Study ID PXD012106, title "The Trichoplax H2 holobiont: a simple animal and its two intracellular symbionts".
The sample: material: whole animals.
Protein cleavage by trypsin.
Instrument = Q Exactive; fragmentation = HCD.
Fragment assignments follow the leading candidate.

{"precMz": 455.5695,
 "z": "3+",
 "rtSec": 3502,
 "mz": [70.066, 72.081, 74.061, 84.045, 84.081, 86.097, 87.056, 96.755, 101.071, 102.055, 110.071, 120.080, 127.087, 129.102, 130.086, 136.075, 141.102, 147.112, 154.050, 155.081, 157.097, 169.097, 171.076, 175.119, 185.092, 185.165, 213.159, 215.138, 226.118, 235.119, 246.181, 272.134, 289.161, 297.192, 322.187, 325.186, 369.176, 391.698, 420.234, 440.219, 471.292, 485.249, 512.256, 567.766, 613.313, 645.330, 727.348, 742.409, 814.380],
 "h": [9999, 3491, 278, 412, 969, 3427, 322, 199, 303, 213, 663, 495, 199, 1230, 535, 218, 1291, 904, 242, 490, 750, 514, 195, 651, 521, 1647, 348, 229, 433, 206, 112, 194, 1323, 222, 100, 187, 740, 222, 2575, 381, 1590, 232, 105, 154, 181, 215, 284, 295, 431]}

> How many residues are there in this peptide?
It contains 12 residues.

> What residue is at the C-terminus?
Arginine (R)

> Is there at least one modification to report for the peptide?
None to report.

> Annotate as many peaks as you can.
70.066 is imm. P, 72.081 is imm. V, 84.045 is imm. E-H2O, 86.097 is imm. L/I, 87.056 is imm. N, 101.071 is imm. Q, 102.055 is imm. E, 110.071 is imm. H, 127.087 is int. GP-CO, 155.081 is int. GP, 175.119 is y1, 185.165 is a2, 213.159 is b2, 235.119 is int. PH, 272.134 is y2-NH3, 289.161 is y2, 391.698 is y6^2, 440.219 is y7^2, 512.256 is y9^2, 567.766 is y10-H2O^2, 645.330 is y5

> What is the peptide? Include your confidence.
VLESGPHQLDNR, probability 0.99

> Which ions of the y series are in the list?
y1, y2, y5, y6, y7 and y9.

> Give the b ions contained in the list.
b2.